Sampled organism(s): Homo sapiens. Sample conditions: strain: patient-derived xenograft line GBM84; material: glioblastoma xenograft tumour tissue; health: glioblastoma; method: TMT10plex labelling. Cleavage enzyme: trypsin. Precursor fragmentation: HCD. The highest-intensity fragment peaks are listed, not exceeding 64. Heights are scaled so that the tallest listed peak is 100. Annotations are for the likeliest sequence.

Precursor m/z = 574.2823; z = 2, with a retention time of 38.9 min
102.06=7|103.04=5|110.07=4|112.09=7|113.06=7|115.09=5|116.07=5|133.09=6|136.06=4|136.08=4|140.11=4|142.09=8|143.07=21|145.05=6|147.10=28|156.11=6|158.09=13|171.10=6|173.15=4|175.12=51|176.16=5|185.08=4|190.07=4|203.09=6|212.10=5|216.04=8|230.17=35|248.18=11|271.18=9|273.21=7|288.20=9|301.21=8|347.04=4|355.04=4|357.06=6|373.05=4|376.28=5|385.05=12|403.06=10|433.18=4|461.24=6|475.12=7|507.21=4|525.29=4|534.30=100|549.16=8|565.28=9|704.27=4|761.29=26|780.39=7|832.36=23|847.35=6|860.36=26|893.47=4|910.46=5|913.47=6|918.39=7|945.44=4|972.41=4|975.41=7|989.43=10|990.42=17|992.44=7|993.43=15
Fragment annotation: 175.12 y1 +R, 288.20 y2 +L, 847.35 y6, 301.21 b1 +(tmt)-A, 461.24 b2 +C(cam), 704.27 b3 +Y(ph), 761.29 b4 +G, 860.36 b5 +V, 158.09 y1-NH3, 271.18 y2-NH3, 273.21 a1, 832.36 a5, 525.29 prec-H3PO4++, 565.28 prec-H2O++, 112.09 Imm-R-NH3, 136.08 Imm-Y, 216.04 Imm-Y(ph), 230.17 tag ion
Possible identities:
  (tmt)-AC(cam)Y(ph)GVLR, very high, 99%
Calculated mass: 1146.5460 Da
Backbone bonds with an ion: 6 of 6
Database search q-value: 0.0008
Protein: Small ribosomal subunit protein uS3 (RPS3, P23396)
Position in protein: 118-124
Taxon: Homo sapiens
Measured neutral mass: 1146.550 Da
Order not fixed by the main ion series: none